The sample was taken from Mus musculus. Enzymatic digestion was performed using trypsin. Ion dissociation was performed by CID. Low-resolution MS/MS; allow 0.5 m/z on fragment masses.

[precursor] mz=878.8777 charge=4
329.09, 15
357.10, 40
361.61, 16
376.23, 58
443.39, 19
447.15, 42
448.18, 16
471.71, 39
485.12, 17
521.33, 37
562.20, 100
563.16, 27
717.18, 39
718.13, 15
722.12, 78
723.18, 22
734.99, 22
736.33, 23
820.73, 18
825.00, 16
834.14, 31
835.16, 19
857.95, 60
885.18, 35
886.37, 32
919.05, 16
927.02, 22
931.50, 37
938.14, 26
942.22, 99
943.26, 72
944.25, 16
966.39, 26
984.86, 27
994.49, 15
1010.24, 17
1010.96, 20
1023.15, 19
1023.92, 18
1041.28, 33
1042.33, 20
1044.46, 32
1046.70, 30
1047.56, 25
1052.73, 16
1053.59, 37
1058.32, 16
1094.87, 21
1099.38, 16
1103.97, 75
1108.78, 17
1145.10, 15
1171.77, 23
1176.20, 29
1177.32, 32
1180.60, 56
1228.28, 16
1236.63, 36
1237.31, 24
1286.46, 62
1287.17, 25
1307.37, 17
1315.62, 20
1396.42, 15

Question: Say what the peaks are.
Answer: 562.20 = y3 | 942.22 = y6 | 722.12 = y4 | 943.26 = y6 13C | 1286.46 = b22^2 | 376.23 = y1 | 447.15 = y2 | 471.71 = y6^2 | 521.33 = y7^2 | 1236.63 = b21^2 | 885.18 = y5 | 1041.28 = y7 | 1044.46 = b17^2 | 834.14 = b7 | 1176.20 = b10 | 563.16 = y3 13C | 723.18 = y4 13C | 734.99 = b6 | 1042.33 = y7 13C | 1023.15 = y16^2 | 835.16 = b7 13C | 1108.78 = b18^2 | 1307.37 = b11 | 485.12 = b4 | 448.18 = y2 13C | 361.61 = y4^2 | 1396.42 = b24^2

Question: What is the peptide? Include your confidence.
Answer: (ac)-AGWQSYVDNLMC(cam)DGC(cam)C(cam)QEAAIVGYC(cam)DAK(tmt)
Estimated probability: 0.99

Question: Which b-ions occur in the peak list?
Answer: b4, b6, b7, b10, b11, b17, b18, b21, b22 and b24.